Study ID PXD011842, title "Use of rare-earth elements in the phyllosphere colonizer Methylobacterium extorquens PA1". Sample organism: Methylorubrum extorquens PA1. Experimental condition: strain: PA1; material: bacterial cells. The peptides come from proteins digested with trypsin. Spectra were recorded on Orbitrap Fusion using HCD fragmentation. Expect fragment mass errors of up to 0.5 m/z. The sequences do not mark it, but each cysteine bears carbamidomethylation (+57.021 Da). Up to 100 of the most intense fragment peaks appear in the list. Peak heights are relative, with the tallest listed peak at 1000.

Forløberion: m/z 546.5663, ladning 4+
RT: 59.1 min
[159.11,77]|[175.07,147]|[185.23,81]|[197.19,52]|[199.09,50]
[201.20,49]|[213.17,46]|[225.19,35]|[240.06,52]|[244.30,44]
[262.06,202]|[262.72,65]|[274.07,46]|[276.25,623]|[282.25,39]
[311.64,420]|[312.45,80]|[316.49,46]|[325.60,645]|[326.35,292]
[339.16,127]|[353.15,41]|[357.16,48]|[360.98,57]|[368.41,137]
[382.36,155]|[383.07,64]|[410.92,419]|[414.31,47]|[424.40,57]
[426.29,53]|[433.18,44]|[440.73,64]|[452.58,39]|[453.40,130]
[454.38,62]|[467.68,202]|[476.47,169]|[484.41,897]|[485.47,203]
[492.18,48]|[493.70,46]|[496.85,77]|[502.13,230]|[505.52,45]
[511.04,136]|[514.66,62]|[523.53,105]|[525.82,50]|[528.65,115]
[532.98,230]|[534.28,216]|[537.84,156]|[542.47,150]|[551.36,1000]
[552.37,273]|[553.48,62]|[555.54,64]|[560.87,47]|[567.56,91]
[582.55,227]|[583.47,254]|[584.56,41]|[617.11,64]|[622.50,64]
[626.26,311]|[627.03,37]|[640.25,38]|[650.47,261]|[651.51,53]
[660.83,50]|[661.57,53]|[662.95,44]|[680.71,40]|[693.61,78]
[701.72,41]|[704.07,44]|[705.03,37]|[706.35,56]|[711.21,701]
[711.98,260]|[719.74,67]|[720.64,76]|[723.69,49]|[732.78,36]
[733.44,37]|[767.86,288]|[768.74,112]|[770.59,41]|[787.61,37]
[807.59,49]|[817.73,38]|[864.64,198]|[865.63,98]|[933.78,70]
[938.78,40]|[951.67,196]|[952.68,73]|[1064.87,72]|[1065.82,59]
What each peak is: b5 551.36 | y4 484.41 | y14(2+) 711.21 | b6(2+) 325.60 | b5(2+) 276.25 | b8(2+) 410.92 | y12(2+) 626.26 | y15(2+) 767.86 | b5 iso1 552.37 | b6 650.47 | y5 583.47 | y10(2+) 532.98 | y11(2+) 582.55 | y4 iso1 485.47 | y8 864.64 | y9 951.67 | y9(2+) 476.47 | b7(2+) 382.36 | precursor-18(4+) 542.47 | y1 175.07 | b10(2+) 511.04 | y8 iso1 865.63 | b17(3+) 567.56 | y6 720.64 | y9 iso1 952.68 | y7 807.59 | b4 414.31 | y5 iso1 584.56
Assignment: ERGAHVIGLSVLSGSHVPLVR (near certain, 99%)
Elemental formula: C96H163N31O27 | Mass error: +1.2 ppm | Cleavages seen: 15 of 20 | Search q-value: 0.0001 | Protein match: Protein meaA (KEC54_01200, A0AAX3WFR7) | Location: 579-599 | Taxon: Methylorubrum extorquens | Measured neutral mass: 2182.236 Da